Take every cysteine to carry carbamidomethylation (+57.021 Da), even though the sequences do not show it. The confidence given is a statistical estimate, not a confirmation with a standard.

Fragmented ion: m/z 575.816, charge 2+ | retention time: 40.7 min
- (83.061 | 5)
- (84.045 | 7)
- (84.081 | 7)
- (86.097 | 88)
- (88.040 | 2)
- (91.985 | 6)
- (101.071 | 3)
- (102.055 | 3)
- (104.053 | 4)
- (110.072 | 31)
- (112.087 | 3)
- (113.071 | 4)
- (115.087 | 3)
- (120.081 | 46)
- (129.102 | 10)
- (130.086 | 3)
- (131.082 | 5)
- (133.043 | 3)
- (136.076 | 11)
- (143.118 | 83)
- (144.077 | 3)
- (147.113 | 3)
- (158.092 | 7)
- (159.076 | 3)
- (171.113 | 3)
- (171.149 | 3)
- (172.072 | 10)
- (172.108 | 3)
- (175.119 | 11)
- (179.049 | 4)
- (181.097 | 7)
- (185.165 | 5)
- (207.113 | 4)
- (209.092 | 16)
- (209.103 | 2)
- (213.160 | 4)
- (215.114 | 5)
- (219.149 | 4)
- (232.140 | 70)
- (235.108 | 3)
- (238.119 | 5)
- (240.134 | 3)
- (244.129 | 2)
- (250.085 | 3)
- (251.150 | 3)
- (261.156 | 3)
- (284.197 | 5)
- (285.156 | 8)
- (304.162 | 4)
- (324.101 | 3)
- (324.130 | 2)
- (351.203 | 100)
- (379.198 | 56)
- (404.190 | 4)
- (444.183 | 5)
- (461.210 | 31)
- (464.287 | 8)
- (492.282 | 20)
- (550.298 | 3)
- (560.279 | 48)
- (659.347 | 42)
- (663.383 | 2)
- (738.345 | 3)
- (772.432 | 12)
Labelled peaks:
175.119  y1
232.140  y2
404.190  y4
461.210  y5
560.279  y6
659.347  y7
772.432  y8
209.092  b2
379.198  b4
492.282  b5
158.092  y1-NH3
215.114  y2-NH3
444.183  y5-NH3
84.045  a1
181.097  a2
238.119  a3
351.203  a4
464.287  a5
143.118  int(GL-CO)
171.113  int(GL)
185.165  int(LV-CO)
213.160  int(LV)
284.197  int(GLL)
86.097  L/I immonium
88.040  D immonium
101.071  Q immonium
112.087  R-NH3 immonium
Possible peptides:
1) [-17.0265]-QPGLLVVGGDGR [0.99]
PTMs: cyclisation to pyroglutamate on the N-terminus | Calculated mass: 1149.6142 Da | Explained intensity: 74% | Bond coverage: 8 of 11 | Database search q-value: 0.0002 | Observed mass: 1149.617 Da | Order not shown by the fragments: Q1-P2, G3-L4, G9-D10

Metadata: Cultures in LB with 2% salt (LBs20) at 25°C harvested at several OD600 values or grown in M9va with salmon serum; pellet and secretome separated, bead homogenization, TCA precipitation, trypsin digestion, nanoLC-MS/MS on Ultimate 3000 with Q Exactive. Peptides were generated by digestion with trypsin. The instrument was Q Exactive, and the fragmentation method was HCD.